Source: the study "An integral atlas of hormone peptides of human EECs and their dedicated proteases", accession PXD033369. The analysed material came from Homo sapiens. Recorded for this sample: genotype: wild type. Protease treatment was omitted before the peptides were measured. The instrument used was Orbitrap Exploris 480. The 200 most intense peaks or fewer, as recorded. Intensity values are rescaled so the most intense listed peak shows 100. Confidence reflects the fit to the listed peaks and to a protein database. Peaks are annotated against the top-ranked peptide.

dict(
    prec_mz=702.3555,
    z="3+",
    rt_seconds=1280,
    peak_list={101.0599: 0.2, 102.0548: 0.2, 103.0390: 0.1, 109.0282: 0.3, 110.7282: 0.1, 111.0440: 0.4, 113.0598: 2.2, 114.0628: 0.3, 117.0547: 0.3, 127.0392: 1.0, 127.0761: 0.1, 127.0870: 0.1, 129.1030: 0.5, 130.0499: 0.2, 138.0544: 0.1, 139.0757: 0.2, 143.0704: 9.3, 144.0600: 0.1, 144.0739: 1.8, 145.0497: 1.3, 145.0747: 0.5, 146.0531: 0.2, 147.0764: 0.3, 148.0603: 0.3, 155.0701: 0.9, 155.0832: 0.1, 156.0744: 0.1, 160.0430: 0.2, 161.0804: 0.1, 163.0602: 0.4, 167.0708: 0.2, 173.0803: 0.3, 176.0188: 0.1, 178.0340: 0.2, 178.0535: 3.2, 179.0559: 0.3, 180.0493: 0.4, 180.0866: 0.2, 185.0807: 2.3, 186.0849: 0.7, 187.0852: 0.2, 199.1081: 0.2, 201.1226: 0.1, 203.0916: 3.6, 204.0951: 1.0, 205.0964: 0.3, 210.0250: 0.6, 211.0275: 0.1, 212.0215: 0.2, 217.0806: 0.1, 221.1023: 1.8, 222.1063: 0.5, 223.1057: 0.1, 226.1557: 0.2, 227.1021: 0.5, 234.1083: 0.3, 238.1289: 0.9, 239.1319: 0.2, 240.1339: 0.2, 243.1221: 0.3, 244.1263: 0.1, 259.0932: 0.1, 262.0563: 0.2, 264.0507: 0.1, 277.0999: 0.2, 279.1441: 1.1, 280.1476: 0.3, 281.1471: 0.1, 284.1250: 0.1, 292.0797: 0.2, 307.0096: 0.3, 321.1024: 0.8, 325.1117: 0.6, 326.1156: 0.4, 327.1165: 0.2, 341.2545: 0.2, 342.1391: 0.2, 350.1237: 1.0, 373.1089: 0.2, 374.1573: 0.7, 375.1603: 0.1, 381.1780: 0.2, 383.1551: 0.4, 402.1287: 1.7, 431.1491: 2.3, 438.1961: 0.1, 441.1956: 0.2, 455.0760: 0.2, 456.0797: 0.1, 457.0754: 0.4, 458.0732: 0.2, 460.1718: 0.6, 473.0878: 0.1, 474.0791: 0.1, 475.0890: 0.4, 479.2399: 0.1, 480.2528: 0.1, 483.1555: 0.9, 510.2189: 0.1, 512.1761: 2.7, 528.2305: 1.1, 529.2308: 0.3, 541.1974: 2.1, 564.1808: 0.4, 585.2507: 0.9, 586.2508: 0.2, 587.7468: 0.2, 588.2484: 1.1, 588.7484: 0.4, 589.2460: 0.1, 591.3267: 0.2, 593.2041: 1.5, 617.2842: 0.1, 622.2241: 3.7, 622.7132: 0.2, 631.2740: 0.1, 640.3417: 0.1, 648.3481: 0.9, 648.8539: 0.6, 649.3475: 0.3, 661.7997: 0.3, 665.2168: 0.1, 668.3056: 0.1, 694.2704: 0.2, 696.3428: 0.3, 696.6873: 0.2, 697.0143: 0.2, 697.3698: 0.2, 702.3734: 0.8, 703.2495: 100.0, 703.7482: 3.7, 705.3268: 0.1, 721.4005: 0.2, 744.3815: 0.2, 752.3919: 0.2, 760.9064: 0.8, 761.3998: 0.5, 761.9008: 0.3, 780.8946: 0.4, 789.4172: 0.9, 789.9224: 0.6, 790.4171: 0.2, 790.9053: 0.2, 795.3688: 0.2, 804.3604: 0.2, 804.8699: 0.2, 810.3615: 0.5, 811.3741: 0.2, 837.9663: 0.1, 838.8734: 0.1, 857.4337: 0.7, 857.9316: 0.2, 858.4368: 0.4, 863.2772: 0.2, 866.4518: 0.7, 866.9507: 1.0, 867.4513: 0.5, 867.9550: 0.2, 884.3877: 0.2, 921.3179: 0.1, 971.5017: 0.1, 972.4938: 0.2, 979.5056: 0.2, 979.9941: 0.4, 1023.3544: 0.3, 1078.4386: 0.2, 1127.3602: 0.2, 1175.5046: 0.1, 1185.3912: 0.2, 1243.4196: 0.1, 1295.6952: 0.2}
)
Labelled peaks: 102.0548 immonium E | 130.0499 y1-H2O | 148.0603 y1 | 226.1557 b4-H2O++ | 259.0932 y2-H2O | 277.0999 y2 | 341.2545 b3 | 374.1573 y3 | 375.1603 y3 13C | 510.2189 y5-H2O | 528.2305 y5 | 529.2308 y5 13C | 585.2507 y6 | 586.2508 y6 13C | 591.3267 b11++ | 648.3481 b12++ | 648.8539 b12++ 13C | 696.3428 parent-H2O+++ | 752.3919 b14-NH3++ | 760.9064 b14++ | 780.8946 b15-NH3++ | 789.4172 b15++ | 789.9224 b15++ 13C | 790.4171 b15++ 13C2 | 810.3615 y8 | 857.4337 b8 | 858.4368 b8 13C | 866.4518 b17++ | 866.9507 b17++ 13C | 867.4513 b17++ 13C2 | 867.9550 b17++ 13C3 | 979.5056 b19++ | 1295.6952 b12
Peptide: KVIQGC[Carbamidomethyl]GNPKVNPQGPGPEE (90%)
Modified residues: carbamidomethylation on C6
Chemical formula: C89H145N27O30S
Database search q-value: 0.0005
Source protein: Glypican-1 (GPC1, P35052)
Protein positions: 338-357
Order not fixed by the main ion series: K1-I3, Q4-N8, P9-V11, P13-Q14, P16-G17